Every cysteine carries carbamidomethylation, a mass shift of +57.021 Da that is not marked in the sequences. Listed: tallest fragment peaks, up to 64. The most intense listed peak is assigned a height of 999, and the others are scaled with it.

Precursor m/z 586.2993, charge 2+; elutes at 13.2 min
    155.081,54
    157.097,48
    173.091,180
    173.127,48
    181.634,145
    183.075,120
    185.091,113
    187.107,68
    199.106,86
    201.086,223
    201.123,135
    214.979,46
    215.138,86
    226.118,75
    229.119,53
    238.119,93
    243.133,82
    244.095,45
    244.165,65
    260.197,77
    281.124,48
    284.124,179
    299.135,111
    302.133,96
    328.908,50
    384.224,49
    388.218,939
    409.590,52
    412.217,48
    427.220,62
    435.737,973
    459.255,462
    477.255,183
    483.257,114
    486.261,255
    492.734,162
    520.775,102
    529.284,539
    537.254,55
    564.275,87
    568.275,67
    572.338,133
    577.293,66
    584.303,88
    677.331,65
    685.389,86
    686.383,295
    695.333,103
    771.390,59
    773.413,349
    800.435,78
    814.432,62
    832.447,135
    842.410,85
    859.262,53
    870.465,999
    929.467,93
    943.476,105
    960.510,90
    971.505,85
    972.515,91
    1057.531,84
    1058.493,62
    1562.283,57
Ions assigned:
155.081,internal-PG
157.097,internal-PS-CO
173.091,a2+
183.075,b2-H2O+
185.091,internal-PS
199.106,internal-TP
201.086,b2+
226.118,internal-APG
281.124,internal-PSN-H2O
284.124,b3-H2O+
299.135,internal-PSN
302.133,b3+
388.218,y4+
412.217,internal-PSNI
427.220,y9-NH3++
435.737,y9++
459.255,y5+
477.255,y10-H2O++
483.257,internal-PSNIA
486.261,y10++
572.338,y6+
577.293,prec-H2O++
686.383,y7+
695.333,b7-H2O+
773.413,y8+
870.465,y9+
971.505,y10+
972.515,y10+ M+1
Leading candidate: EATPSNIAPGSK (high)
PTMs: none
Formula: C49H82N14O19
Calculated mass: 1170.5881 Da
Cleavages seen: 7 of 11
Protein's organism: Saccharomyces cerevisiae
Measured neutral mass: 1170.584 Da
Residues the ladder does not order: E1-A2, P9-K12

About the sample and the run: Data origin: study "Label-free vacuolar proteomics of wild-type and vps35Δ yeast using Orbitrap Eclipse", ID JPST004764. Sample source (organism): Saccharomyces cerevisiae. Protease: trypsin. MS/MS on Orbitrap Eclipse, fragmentation by HCD.